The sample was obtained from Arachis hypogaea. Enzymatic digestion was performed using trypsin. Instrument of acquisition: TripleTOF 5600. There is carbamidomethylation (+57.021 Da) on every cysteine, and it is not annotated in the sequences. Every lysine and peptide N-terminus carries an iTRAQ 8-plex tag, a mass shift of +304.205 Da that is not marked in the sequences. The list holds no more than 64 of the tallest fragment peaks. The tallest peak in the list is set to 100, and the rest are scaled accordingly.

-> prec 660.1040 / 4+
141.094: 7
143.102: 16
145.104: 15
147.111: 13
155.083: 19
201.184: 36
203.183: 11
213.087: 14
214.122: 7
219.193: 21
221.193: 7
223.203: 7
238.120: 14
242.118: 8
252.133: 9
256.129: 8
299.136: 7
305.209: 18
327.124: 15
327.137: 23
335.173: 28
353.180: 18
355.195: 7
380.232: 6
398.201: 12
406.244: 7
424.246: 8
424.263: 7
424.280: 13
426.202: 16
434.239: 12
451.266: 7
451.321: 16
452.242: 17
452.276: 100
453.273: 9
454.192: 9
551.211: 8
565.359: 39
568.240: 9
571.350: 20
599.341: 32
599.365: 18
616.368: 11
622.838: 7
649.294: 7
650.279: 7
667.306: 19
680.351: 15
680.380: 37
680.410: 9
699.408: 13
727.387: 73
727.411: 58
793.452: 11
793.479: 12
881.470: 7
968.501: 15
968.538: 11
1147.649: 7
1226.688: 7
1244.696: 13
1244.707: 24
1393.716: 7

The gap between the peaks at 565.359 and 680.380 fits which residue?
They sit 115.021 apart, and that matches aspartate (D) (residue mass 115.027).

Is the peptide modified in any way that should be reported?
No, none.

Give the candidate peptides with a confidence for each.
FFQPGSPDNVPPGTVIDNK - 0.99

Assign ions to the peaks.
252.133 int. PPG, 256.129 int. PGT, 305.209 intact tag, 353.180 int. PPGT, 355.195 int. PGTV, 424.280 a1, 451.321 y1, 452.276 b1, 454.192 int. PGSPD, 565.359 y2, 571.350 a2, 599.341 b2, 680.380 y3, 699.408 a3, 727.411 b3, 793.479 y4, 881.470 b5, 968.501 b6, 1147.649 y8, 1226.688 y9-H2O, 1244.707 y9, 1393.716 b10

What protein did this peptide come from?
Protein argonaute (Ahy_A07g031552, A0A445C479), residues 775 to 793.

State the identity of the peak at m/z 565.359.
m/z 565.359: y2, the last 2 residues (NK), charge 1+.

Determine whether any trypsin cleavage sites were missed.
No missed sites.